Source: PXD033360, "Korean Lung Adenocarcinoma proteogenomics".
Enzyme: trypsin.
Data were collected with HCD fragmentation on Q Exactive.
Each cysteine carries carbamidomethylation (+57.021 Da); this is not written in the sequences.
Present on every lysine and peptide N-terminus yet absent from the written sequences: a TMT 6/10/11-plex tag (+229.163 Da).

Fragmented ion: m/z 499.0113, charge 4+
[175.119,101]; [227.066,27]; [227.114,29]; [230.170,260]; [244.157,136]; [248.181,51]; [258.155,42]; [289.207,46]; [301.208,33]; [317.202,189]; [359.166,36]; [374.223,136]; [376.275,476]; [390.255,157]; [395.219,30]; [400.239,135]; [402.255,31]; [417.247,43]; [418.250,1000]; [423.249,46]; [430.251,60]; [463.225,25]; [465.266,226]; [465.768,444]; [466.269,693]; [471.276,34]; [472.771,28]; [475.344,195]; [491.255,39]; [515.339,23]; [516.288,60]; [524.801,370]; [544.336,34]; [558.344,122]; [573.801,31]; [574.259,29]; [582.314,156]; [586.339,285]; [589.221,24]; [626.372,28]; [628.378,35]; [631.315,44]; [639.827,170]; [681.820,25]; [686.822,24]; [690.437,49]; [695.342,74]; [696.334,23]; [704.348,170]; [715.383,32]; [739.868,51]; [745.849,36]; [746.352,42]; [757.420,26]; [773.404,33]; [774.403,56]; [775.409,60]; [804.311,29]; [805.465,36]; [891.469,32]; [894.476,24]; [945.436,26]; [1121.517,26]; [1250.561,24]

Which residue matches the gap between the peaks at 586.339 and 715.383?
The interval measures 129.044 and matches glutamate (E), residue mass 129.043.

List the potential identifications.
1. STPAEDDSRDSQVK (99%)

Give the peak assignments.
376.275 y1 +K
475.344 y2 +V
690.437 y4 +SQ
805.465 y5 +D
524.801 y7 2+ +SR
582.314 y8 2+ +D
639.827 y9 2+ +D
704.348 y10 2+ +E
739.868 y11 2+ +A
317.202 b1 +S
418.250 b2 +T
586.339 b4 +PA
715.383 b5 +E
945.436 b7 +DD
472.771 y6-NH3 2+
516.288 y7-NH3 2+
573.801 y8-NH3 2+
631.315 y9-NH3 2+
695.342 y10-H2O 2+
400.239 b2-H2O
289.207 a1
390.255 a2
558.344 a4
359.166 internal DSR
230.170 intact tag